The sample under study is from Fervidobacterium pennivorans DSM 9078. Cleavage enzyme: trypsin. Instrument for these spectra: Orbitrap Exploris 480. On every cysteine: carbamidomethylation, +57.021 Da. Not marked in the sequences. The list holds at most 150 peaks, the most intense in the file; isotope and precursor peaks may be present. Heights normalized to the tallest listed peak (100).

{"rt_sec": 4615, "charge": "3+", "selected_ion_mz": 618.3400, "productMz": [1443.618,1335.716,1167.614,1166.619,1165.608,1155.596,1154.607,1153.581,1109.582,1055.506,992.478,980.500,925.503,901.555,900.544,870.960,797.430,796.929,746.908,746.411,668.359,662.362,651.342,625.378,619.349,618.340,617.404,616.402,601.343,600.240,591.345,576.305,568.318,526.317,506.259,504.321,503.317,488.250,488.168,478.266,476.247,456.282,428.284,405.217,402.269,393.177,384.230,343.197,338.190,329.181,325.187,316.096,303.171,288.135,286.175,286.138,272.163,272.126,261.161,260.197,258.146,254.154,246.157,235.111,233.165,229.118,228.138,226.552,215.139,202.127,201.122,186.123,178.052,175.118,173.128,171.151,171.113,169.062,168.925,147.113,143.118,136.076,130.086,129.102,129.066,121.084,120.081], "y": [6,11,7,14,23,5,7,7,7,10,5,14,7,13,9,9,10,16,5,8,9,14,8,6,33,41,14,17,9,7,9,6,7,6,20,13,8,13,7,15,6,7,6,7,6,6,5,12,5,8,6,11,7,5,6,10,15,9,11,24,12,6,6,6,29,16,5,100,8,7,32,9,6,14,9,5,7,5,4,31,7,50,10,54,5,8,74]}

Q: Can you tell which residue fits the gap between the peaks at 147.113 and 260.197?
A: The gap amounts to 113.084; the matching residue is leucine or isoleucine (L/I) at residue mass 113.084.

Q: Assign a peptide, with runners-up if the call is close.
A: {"IFTGVAVGKDITFDELK": "99%"}

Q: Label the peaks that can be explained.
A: immonium F (120.081), immonium F isotope (121.084), y1-H2O+ (129.102), y1-NH3+ (130.086), y1+ (147.113), a2+ (233.165), int TGV (258.146), y2+ (260.197), b2+ (261.161), int TGVA (329.181), int FTGV (405.217), precursor+++ (618.340), y5+ (651.342), y12++ (668.359), y14++ (746.411), y14++ isotope (746.908), y15++ (796.929), y15++ isotope (797.430), y8+ (980.500), y10+ (1165.608), y10+ isotope (1166.619), y10+ 2nd isotope (1167.614), y12+ (1335.716)

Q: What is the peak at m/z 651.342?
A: The peak at m/z 651.342 is y5+: the last 5 residues (FDELK), charge 1+.